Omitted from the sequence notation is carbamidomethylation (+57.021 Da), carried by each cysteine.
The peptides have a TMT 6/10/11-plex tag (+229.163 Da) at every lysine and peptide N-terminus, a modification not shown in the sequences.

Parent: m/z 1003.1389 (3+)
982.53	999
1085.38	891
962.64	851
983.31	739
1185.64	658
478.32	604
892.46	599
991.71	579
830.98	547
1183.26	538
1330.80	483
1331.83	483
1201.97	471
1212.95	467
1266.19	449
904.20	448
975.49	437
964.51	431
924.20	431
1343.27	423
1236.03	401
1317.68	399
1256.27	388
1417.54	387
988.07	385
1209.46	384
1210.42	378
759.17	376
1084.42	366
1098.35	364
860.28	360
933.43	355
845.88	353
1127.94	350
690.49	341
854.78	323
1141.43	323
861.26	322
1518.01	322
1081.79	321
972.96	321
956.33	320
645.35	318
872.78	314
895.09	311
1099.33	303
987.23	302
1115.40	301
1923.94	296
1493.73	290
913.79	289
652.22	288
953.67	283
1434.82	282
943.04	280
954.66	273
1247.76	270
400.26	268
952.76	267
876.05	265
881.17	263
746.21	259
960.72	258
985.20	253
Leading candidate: AVPFEENDDGSTWFVDTNYITAMR
Confidence: probable
Chemical formula: C131[13C]4H196N31[15N]O44S
Mass error: +1.3 ppm
Matched intensity: 26%
Backbone bonds with an ion: 11 of 23
Protein match: 26S proteasome non-ATPase regulatory subunit 7 B (PAPYR_5107, A0ABQ8UIJ9)
Location: 81-104
Species: Paratrimastix pyriformis
Peptide ends: one end was not made by the enzyme
Assigned peaks: 400.26 is b2; 478.32 is y4; 652.22 is b10++; 746.21 is b12++; 759.17 is y12++; 881.17 is y15++; 904.20 is b14-H2O++; 953.67 is b15-H2O++; 962.64 is b15++; 1084.42 is y9; 1127.94 is b18++; 1209.46 is b19++; 1256.27 is y21++; 1330.80 is y11; 1331.83 is y11 M+1; 1417.54 is b23++; 1923.94 is b15

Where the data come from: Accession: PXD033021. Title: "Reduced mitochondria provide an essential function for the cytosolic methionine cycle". Sampled organism(s): Paratrimastix pyriformis. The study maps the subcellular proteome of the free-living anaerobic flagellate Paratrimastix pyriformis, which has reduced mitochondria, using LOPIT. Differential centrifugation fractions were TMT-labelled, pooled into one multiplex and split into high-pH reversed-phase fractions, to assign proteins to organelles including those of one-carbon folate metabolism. Conditions of this sample: material: cells; tmt channels: differential centrifugation subcellular fractions (LOPIT). Enzyme used for proteolysis: trypsin. Acquisition: CID on Orbitrap Fusion. Low-resolution MS/MS; allow 0.5 m/z on fragment masses.